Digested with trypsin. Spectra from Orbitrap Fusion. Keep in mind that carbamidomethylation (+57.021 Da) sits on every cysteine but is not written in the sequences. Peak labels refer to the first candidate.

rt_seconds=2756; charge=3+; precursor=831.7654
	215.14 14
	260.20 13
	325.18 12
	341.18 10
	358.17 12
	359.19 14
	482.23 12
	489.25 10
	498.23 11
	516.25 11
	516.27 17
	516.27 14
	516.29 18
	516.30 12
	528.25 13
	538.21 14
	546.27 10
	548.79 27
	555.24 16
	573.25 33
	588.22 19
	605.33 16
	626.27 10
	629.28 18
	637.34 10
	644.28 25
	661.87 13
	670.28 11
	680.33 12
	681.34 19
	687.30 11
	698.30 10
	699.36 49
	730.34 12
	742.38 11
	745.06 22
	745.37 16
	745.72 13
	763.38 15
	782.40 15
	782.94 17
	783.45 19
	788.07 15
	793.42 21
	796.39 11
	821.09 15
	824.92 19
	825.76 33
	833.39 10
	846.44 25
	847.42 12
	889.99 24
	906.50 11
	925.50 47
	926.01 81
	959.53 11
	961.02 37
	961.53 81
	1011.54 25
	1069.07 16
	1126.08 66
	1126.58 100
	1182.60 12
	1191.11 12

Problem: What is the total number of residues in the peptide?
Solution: The peptide has 23 residues.

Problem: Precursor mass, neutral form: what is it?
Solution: 2492.274 Da, the result of (m/z minus 1.00728) times 3.

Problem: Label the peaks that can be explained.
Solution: 215.14 a2, 341.18 y3-H2O, 359.19 y3, 548.79 y10²⁺, 555.24 b5-H2O, 573.25 b5, 605.33 y11²⁺, 626.27 b6-H2O, 644.28 b6, 661.87 y12²⁺, 698.30 b7-NH3, 699.36 y7, 782.94 y14²⁺, 825.76 precursor-H2O³⁺, 846.44 y8, 889.99 y16²⁺, 925.50 y17²⁺, 926.01 y17²⁺ M+1, 959.53 y9, 961.02 y18²⁺, 961.53 y18²⁺ M+1, 1011.54 y19²⁺, 1126.08 y21²⁺, 1126.58 y21²⁺ M+1

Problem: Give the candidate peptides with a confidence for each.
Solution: IEDNTAADVEILIHLFPGVSPDK (almost certain)

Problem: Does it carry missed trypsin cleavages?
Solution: None present.